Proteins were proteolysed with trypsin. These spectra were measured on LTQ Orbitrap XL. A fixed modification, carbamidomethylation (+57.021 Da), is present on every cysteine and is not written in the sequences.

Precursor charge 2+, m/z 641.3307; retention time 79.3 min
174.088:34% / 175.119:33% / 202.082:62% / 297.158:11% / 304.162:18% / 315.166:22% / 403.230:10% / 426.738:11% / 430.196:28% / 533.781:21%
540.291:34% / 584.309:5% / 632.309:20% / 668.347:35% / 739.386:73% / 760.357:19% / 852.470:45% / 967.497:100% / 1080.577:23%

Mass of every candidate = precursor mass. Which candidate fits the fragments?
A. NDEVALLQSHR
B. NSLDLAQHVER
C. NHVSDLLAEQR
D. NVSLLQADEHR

B, i.e. NSLDLAQHVER.

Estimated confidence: secure
Identified fragments:
| m/z | ion |
|---|---|
| 174.088 | a2 |
| 175.119 | y1 |
| 202.082 | b2 |
| 297.158 | b3-H2O |
| 304.162 | y2 |
| 315.166 | b3 |
| 403.230 | y3 |
| 426.738 | y7²⁺ |
| 430.196 | b4 |
| 540.291 | y4 |
| 584.309 | y10²⁺ |
| 668.347 | y5 |
| 739.386 | y6 |
| 852.470 | y7 |
| 967.497 | y8 |
| 1080.577 | y9 |